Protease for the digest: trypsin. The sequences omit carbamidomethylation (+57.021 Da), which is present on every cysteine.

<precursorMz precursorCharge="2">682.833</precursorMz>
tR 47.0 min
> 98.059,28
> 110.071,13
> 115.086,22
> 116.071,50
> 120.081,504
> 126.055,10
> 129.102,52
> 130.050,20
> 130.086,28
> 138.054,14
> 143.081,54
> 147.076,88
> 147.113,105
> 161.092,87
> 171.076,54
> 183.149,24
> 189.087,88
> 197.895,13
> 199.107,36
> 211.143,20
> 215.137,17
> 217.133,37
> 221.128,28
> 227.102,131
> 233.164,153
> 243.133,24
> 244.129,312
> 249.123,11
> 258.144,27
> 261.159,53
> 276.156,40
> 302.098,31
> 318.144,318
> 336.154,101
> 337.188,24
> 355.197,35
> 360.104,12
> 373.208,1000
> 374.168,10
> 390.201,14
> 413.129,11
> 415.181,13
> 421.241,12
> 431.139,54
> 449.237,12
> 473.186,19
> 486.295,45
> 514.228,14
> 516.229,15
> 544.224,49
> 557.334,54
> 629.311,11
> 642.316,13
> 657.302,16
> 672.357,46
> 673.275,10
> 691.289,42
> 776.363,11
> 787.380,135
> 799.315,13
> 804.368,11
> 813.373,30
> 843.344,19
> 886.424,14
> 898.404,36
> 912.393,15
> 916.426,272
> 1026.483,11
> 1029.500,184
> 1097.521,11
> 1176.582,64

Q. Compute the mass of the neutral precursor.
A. The value is 1363.651 Da, the product of (m/z − 1.00728) and 2.

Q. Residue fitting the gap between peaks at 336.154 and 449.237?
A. Gap of 113.083 observed, consistent with residue mass 113.084 for leucine or isoleucine (L/I).

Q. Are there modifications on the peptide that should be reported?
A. No, there is none to report.

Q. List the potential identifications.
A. STFLEDDAIPEK, probability 99%

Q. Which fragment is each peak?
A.
ion	m/z
immonium F	120.08
y1-H2O	129.10
y1-NH3	130.09
y1	147.11
a2	161.09
b2-H2O	171.08
IP-CO internal	183.15
b2	189.09
PE-CO internal	199.11
IP internal	211.14
LE-CO internal	215.14
TF-CO internal	221.13
PE internal	227.10
FL-CO internal	233.16
LE internal	243.13
TF internal	249.12
y2-H2O	258.14
FL internal	261.16
y2	276.16
DDA internal	302.10
b3-H2O	318.14
b3	336.15
y3-H2O	355.20
EDD internal	360.10
y3	373.21
FLE internal	390.20
DDAI internal	415.18
a4	421.24
EDDA internal	431.14
b4	449.24
LEDD internal	473.19
y4	486.30
y5	557.33
y6	672.36
y7	787.38
y8-H2O	898.40
y8	916.43
y9	1029.50
y10	1176.58

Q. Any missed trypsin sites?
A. No, none.

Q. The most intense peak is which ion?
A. The peak at m/z 373.208 comes from y3, that is, the last 3 residues (PEK), charge 1+.